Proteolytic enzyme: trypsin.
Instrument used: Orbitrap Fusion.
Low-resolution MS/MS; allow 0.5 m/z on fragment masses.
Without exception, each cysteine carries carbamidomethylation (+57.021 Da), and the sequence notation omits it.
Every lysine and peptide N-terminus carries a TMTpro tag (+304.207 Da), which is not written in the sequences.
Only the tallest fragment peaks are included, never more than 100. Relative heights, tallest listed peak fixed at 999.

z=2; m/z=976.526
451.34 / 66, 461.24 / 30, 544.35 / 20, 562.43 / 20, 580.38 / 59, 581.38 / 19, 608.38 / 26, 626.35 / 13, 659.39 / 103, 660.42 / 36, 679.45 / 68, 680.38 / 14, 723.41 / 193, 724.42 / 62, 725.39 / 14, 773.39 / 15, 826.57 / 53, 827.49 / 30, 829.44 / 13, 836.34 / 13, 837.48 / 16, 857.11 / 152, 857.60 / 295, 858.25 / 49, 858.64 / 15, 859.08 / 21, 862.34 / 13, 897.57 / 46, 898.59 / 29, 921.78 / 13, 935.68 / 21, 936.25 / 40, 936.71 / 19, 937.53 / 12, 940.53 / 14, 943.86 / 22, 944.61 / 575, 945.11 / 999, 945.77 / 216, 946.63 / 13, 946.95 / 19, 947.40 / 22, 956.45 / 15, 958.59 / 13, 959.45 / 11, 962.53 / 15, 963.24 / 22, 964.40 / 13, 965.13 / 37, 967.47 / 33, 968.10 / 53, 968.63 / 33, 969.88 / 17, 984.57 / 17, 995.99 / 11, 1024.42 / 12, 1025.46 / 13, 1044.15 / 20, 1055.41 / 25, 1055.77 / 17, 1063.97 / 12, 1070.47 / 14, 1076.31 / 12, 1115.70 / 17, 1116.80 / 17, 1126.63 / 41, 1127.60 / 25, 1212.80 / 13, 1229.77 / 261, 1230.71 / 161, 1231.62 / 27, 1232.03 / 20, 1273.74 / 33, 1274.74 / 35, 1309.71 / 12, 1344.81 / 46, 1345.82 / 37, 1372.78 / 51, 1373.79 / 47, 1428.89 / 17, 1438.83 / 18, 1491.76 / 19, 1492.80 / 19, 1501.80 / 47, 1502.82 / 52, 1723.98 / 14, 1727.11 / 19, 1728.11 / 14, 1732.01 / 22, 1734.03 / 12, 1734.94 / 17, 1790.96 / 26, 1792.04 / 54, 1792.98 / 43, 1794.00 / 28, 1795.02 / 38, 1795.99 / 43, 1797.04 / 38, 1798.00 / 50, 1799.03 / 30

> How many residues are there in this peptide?
Peptide length = 12 residues.

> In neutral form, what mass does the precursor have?
Take the m/z, subtract 1.00728, multiply what remains by 2, and you get 1951.037 Da.

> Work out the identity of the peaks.
451.34 y1 +K; 679.45 y3 +VE; 826.57 y4 +F; 897.57 y5 +A; 968.63 y6 +A; 1229.77 y8 +NF; 461.24 b2 +GV; 608.38 b3 +M(ox); 723.41 b4 +D; 1126.63 b8; 1273.74 b9 +F; 1372.78 b10 +V; 1501.80 b11 +E; 562.43 y2-H2O; 680.38 y3 M+1; 724.42 b4 M+1; 827.49 y4 M+1; 898.59 y5 M+1; 1127.60 b8 M+1; 1230.71 y8 M+1; 1373.79 b10 M+1; 1502.82 b11 M+1

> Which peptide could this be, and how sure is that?
GVM(ox)DNFAAFVEK (firm)

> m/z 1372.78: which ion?
m/z 1372.78, ion b10, the first 10 residues (GVMDNFAAFV), charge 1+.

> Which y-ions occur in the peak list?
y1, y3, y4, y5, y6 and y8.

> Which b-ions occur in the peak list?
b2, b3, b4, b8, b9, b10 and b11.

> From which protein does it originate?
Albumin (ALB, Q28522), residues 562 to 573 (other genes whose proteins hold it: 1).